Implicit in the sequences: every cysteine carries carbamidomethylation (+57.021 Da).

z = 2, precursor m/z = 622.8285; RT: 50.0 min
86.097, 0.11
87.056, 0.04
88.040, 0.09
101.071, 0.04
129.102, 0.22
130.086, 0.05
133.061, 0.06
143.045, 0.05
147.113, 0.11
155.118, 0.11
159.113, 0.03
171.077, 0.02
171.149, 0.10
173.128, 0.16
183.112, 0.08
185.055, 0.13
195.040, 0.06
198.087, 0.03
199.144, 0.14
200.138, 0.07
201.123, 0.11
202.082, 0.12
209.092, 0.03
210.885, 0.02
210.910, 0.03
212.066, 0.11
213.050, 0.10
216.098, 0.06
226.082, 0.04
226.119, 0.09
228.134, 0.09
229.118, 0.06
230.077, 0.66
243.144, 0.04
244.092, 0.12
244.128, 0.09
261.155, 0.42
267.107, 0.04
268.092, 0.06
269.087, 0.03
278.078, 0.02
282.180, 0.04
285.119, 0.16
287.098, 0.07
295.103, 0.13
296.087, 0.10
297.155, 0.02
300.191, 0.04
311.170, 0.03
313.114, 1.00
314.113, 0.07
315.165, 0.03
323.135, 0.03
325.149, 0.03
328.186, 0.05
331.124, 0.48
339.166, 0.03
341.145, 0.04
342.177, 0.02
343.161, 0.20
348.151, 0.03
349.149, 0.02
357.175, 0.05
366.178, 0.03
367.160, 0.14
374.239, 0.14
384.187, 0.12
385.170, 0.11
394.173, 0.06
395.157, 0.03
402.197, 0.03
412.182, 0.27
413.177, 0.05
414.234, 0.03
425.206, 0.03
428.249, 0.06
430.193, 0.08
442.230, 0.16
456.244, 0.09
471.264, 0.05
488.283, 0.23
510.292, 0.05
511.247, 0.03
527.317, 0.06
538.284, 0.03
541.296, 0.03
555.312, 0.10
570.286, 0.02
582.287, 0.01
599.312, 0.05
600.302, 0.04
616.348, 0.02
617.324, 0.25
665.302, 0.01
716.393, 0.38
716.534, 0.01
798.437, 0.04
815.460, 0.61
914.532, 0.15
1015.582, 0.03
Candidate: DNTVVVENINK 0.99
Modified residues: none | Chemical formula: C52H89N15O20 | Calculated monoisotopic mass: 1243.6408 Da | Precursor error: +1.3 ppm | Bonds covered: 9 of 10 | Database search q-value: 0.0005 | Measured neutral mass: 1243.642 Da | Residues whose order the peaks leave open: D1-N2
Peak annotations: 147.11 = y1, 261.16 = y2, 374.24 = y3, 488.28 = y4, 617.32 = y5, 716.39 = y6, 815.46 = y7, 914.53 = y8, 1015.58 = y9, 230.08 = b2, 331.12 = b3, 430.19 = b4, 129.10 = y1-H2O, 130.09 = y1-NH3, 243.14 = y2-H2O, 244.13 = y2-NH3, 599.31 = y5-H2O, 600.30 = y5-NH3, 798.44 = y7-NH3, 212.07 = b2-H2O, 213.05 = b2-NH3, 313.11 = b3-H2O, 412.18 = b4-H2O, 511.25 = b5-H2O, 88.04 = a1, 202.08 = a2, 402.20 = a4, 171.15 = internal VV-CO, 173.13 = internal TV-CO, 183.11 = internal TV-H2O, 198.09 = internal NT-H2O, 199.14 = internal VV, 200.14 = internal NI-CO, 201.12 = internal TV, 216.10 = internal NT, 226.08 = internal EN-H2O, 228.13 = internal NI, 229.12 = internal VE, 244.09 = internal EN, 282.18 = internal TVV-H2O, 297.16 = internal NTV-H2O, 300.19 = internal TVV, 315.17 = internal NTV, 325.15 = internal VEN-H2O, 328.19 = internal VVE, 339.17 = internal ENI-H2O, 342.18 = internal NIN, 343.16 = internal VEN, 357.18 = internal ENI, 414.23 = internal NTVV, 442.23 = internal VVEN, 456.24 = internal VENI, 86.10 = immonium L/I, 87.06 = immonium N

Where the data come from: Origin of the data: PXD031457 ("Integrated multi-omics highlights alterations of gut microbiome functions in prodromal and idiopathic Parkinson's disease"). The protease here was trypsin. The peptides were measured on Q Exactive HF.